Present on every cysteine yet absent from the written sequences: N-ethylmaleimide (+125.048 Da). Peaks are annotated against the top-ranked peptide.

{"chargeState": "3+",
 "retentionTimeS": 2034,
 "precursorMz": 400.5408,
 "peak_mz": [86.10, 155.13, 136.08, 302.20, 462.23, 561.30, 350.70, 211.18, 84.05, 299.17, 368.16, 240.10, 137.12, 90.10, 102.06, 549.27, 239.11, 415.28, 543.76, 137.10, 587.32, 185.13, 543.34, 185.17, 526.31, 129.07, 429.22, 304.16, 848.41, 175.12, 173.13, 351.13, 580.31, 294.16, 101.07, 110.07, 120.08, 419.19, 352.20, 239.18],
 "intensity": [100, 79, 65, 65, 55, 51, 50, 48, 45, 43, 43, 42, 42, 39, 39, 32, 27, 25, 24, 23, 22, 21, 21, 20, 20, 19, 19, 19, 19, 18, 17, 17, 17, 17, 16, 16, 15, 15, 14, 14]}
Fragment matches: y1 +R(+10.01) at 185.13; y2 +N at 299.17; y3 +Y at 462.23; y4 +S at 549.27; y7 +LDA at 848.41; y9(2+) +TH at 543.76; b3 +LTH at 352.20; b5 +LD at 580.31; L/I immonium at 86.10; H immonium at 110.07; Y immonium at 136.08
Likeliest peptide: LTHLDASYNR(+10.01) (prob. 0.99)
Formula: C45[13C]6H80N12[15N]4O17
Monoisotopic mass: 1198.5970 Da
Precursor mass error: +3.0 ppm
Backbone bonds with an ion: 7 of 9
Measured neutral mass: 1198.601 Da
Stretches of unproven order: T2-H3, L4-D5

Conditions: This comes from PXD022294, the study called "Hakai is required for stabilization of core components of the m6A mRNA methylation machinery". Species sampled: Drosophila melanogaster. Experimental condition: strain: S2R+; material: cells; silac mix: Hakai knockdown (heavy) vs lacZ control knockdown (light), forward. Digestion was done with trypsin. Mass spectrometer: Q Exactive Plus. Fragmentation method: HCD.